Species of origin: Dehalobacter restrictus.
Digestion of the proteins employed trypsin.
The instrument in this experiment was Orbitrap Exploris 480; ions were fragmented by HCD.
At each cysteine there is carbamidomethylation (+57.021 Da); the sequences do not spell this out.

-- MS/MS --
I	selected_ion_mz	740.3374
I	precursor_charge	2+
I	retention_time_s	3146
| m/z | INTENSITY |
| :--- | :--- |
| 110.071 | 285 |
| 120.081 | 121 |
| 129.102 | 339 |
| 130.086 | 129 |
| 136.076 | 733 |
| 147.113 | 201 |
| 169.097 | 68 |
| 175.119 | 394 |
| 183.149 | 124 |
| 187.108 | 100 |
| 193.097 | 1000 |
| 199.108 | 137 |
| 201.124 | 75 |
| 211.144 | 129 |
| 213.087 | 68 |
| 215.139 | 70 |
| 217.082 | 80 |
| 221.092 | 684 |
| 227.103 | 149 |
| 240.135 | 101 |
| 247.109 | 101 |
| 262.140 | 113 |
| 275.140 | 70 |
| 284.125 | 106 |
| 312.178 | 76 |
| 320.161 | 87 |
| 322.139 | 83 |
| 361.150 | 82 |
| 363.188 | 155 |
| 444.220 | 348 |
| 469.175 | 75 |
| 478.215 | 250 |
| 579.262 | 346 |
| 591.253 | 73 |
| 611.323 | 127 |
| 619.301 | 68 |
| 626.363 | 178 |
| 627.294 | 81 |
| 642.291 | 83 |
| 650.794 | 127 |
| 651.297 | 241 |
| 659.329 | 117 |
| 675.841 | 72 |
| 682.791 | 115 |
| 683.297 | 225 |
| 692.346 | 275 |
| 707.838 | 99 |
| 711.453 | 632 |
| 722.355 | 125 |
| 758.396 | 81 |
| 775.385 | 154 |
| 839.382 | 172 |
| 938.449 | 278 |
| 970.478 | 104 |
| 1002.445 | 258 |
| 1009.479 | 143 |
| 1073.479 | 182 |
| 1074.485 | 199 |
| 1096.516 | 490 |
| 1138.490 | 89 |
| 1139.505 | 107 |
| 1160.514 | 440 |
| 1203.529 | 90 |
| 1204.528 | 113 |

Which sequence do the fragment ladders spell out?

A neutral mass of 1478.660 Da follows from the precursor at m/z 740.3374 with charge 2+.

The y-ion series, read from the C-terminus, with a start of 19.018 (water plus a proton):
y1 147.113: +128.095 = K
y2 262.140: +115.027 = D
y3 363.188: +101.048 = T
y4 478.215: +115.027 = D
y5 579.262: +101.047 = T
y6 692.346: +113.084 = L/I
y7 839.382: +147.036 = M(+15.99)
y9 1073.479: +234.097 = a gap (could be A + Y, or F + S, or H + P, in either order)
y10 1160.514: +87.035 = S
MH+ exceeds the last y ion by 319.15, corresponding to a gap (could be R + Y, in either order)

Beginning at a proton (1.007), read the b ions from the N-terminus:
b2 221.092: +220.085 = a gap (could be G + Y, in either order)
b3 320.161: +99.069 = V

These steps get as far as [gap 220.085]VS[gap 234.097]M[+15.9949]LTDTDK, leaving the gaps open. L = Leu or Ile.

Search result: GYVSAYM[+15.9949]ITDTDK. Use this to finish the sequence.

Gap 220.085 -> GY (220.085)
Gap 234.097 -> AY (234.100)
The whole peptide comes to 1478.660 Da, against 1478.660 measured.

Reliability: 99%
Labelled peaks: y(1) (147.113) | y(2) (262.140) | y(3) (363.188) | y(4) (478.215) | y(5) (579.262) | y(6) (692.346) | y(7) (839.382) | y(9) (1073.479) | y(10) (1160.514) | b(2) (221.092) | b(3) (320.161) | y(1)-H2O (129.102) | y(1)-NH3 (130.086) | y(7)-CH4SO (775.385) | y(8)-CH4SO (938.449) | y(9)-CH4SO (1009.479) | y(10)-CH4SO (1096.516) | a(2) (193.097) | int(VS-H2O) (169.097) | int(VS) (187.108) | int(IT) (215.139) | int(TD) (217.082) | int(SAY) (322.139) | int(SAYM[+15.9949]) (469.175) | Y immonium (136.076) | y(9) isotope (1074.485)